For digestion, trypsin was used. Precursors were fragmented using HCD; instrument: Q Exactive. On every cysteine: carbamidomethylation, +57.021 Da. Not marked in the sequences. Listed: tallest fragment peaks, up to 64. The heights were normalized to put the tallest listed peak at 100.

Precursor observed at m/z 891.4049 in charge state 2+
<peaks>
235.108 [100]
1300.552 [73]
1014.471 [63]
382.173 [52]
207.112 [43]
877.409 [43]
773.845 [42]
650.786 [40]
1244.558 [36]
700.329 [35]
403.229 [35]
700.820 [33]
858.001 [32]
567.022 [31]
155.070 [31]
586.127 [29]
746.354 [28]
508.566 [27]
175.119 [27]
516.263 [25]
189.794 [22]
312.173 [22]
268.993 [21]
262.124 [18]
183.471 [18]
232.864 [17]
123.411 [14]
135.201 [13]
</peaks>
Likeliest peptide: SFFVGNN[Deamidated]HMVEDVER isolated at M+1
Conf.: possible, 60%
Runners-up: SFFVGN[Deamidated]NHMVEDVER isolated at M+1 (unlikely, 30%)
Peak labels for the leading candidate:
* 175.119 = y1 +R
* 403.229 = y3 +VE
* 746.354 = y6 +VED
* 877.409 = y7 +M
* 1014.471 = y8 +H
* 1300.552 = y11 +GNN[Deamidated]
* 650.786 = y11²⁺
* 700.329 = y12²⁺ +V
* 773.845 = y13²⁺ +F
* 235.108 = b2 +SF
* 382.173 = b3 +F
* 207.112 = a2